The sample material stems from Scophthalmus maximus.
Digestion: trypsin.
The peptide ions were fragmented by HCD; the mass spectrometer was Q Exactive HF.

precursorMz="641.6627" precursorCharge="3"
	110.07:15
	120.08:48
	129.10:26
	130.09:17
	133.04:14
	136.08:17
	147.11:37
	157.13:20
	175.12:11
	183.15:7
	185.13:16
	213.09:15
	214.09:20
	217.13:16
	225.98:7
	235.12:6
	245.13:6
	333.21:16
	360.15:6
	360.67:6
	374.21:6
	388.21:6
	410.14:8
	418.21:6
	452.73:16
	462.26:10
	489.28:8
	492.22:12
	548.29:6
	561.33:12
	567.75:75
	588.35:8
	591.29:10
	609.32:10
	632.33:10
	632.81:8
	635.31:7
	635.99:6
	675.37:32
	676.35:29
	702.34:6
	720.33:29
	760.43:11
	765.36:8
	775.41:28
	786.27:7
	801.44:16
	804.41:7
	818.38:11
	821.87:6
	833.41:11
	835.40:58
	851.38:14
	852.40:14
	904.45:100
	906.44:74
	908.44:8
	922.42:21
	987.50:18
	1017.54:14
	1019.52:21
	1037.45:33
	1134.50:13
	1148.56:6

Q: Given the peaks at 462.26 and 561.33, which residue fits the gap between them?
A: The spacing of 99.07 matches valine (V), whose residue mass is 99.07.

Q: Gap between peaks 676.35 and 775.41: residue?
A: The gap is 99.06, which matches valine (V), residue mass 99.07.

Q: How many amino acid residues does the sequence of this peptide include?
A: Its length is 18 residues.

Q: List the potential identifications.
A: ALPHEGAVEIAC[+57.0215]NVESVK
ID confidence: 99%

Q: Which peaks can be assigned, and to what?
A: 904.45 b_9+, 906.44 y_8+, 835.40 y_7+, 147.11 y_1+, 675.37 y_6+, 676.35 b_7+, 775.41 b_8+, 129.10 y_1-H2O+, 1019.52 y_9+, 157.13 a_2+, 130.09 y_1-NH3+, 185.13 b_2+, 333.21 y_3+, 452.73 b_9++, 110.07 imm(H), 1017.54 b_10+, 133.04 imm(C(cam)), 561.33 y_5+, 492.22 PHEGA internal, 818.38 y_7-NH3+, 591.29 PHEGAV internal, 462.26 y_4+, 418.21 y_7++, 1148.56 y_10+, 235.12 PH internal, 388.21 b_8++, 635.99 prec-NH3+++